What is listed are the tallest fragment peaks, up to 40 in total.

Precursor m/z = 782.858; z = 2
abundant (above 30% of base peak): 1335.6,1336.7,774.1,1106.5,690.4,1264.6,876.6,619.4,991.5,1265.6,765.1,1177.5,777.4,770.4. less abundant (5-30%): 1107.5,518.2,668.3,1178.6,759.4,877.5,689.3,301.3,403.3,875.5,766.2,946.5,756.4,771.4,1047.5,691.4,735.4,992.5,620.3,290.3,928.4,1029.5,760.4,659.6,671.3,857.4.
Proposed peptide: TQASADDVSATDIDR
Assignment confidence: secure, 99%
Modified residues: none | Elemental formula: C61H101N19O29 | Calculated monoisotopic mass: 1563.7013 Da | Matched intensity: 93% | Bond coverage: 12 of 14 | Observed mass: 1563.701 Da | Order taken from the database: T1-Q2, D14-R15
Labelled peaks: 1335.6: y13, 1336.7: y13 iso1, 774.1: parent-H2O++, 1106.5: y10, 690.4: y6, 1264.6: y12, 876.6: y8, 619.4: y5, 991.5: y9, 1265.6: y12 iso1, 1177.5: y11, 777.4: y7, 770.4: b8-H2O, 1107.5: y10 iso1, 518.2: y4, 668.3: y13++, 1178.6: y11 iso1, 759.4: y7-H2O, 877.5: y8 iso1, 689.3: b7, 301.3: b3, 403.3: y3, 875.5: b9, 946.5: b10, 771.4: b8-H2O iso1, 1047.5: b11, 691.4: y6 iso1, 992.5: y9 iso1, 620.3: y5 iso1, 290.3: y2, 928.4: b10-H2O, 1029.5: b11-H2O, 760.4: y7-H2O iso1, 659.6: y13-H2O++, 671.3: b7-H2O, 857.4: b9-H2O

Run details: The study covers Bathymodiolus thermophilus and Bathymodiolus azoricus. Sample conditions: material: gill tissue. Enzyme: trypsin. Fragments were measured at unit resolution, so match them within 0.5 m/z.